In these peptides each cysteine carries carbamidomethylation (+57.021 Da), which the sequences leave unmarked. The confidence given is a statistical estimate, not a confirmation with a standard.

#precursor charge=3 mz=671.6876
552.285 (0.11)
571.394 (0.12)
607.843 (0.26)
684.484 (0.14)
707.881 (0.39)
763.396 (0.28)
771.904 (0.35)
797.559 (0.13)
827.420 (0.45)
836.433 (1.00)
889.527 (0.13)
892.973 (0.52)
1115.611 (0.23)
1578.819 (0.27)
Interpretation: DLIEQAEVEVDRLDQLK
Confidence in the match: 90%
Mass error: -0.8 ppm; Backbone bonds with an ion: 6 of 16; Observed mass: 2012.041 Da
Annotation: 1115.611: y9, 607.843: y10²⁺, 707.881: y12²⁺, 771.904: y13²⁺, 836.433: y14²⁺, 892.973: y15²⁺, 763.396: y13-NH3²⁺, 827.420: y14-H2O²⁺

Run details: Species: Arabidopsis thaliana. Sample conditions: material: rosette leaf, StrepTactin affinity eluate. Digestion of the proteins employed trypsin. Spectra from Q Exactive.